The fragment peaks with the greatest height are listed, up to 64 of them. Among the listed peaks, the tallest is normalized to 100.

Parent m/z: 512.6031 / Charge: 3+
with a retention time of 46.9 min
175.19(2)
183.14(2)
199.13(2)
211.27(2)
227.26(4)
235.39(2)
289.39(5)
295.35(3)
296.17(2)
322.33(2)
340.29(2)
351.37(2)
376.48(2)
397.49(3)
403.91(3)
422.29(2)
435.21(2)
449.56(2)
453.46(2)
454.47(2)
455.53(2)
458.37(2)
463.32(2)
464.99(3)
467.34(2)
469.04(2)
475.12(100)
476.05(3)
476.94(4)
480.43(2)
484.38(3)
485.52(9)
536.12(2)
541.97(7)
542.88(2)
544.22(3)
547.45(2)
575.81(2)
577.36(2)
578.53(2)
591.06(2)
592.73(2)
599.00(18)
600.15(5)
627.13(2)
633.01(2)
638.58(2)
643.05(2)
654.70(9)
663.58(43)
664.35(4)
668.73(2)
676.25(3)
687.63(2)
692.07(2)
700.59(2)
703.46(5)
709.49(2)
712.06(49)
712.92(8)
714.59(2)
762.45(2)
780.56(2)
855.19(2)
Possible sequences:
  LPENLYNDRVFR (high, 99%)
Mods: none
Elemental formula: C69H106N20O20
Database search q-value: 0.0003
Source protein: Cytochrome b-c1 complex subunit 7 (UQCRB, A0A4X1U2M7)
Location: 51-62
Species: Sus scrofa
Observed mass: 1534.787 Da
Order not fixed by the main ion series: E3-N4, N7-D8, R9-R12
Peak identities: y11^3+ 475.12, y11^2+ 712.06, y10^2+ 663.58, y9^2+ or b10-H2O^2+ 599.00, y7^2+ 485.52, y10-H2O^2+ or y10-NH3^2+ 654.70, y8^2+ 541.97, y6^2+ 403.91, b8^2+ 480.43

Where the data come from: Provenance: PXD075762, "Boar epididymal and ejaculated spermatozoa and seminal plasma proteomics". The sample was prepared from Sus scrofa domesticus. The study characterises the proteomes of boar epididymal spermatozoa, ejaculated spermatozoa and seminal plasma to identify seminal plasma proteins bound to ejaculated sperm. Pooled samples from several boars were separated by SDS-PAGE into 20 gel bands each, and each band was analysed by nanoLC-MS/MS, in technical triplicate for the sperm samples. Experimental condition: strain: Pietrain; material: epididymal spermatozoa; health: mature fertile; fraction: gel band 18; extract: SDS extraction, SDS-PAGE in-gel tryptic digest. The protein sample was treated with trypsin for digestion. Fragment spectra were generated by CID and measured on LTQ Orbitrap Velos. Fragment masses are of low resolution, good to about 0.5 m/z.